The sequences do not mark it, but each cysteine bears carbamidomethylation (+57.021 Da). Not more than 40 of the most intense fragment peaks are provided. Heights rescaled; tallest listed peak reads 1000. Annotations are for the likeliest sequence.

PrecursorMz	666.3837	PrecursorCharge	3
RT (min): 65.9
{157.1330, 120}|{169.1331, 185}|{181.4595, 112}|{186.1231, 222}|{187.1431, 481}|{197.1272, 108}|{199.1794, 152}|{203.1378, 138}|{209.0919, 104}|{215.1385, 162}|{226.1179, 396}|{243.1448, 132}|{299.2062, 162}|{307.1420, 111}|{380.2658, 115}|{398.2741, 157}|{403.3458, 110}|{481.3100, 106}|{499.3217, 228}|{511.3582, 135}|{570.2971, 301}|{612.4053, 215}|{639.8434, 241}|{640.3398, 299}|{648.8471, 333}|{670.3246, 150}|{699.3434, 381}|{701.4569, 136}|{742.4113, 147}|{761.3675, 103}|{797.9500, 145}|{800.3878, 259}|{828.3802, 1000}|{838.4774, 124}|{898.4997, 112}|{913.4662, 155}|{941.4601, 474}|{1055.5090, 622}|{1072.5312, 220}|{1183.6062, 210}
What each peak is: y6+ = 701.4569, b11+ = 1183.6062, b12++ +L = 648.8471, b12-H2O++ = 639.8434, b12-NH3++ = 640.3398
Best match: GGLINESLRDQLLVTIQK
P(correct): 0.40
Observed mass: 1996.129 Da

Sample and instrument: The specimen is from Mus musculus. For digestion, trypsin was used. Recorded on Q Exactive.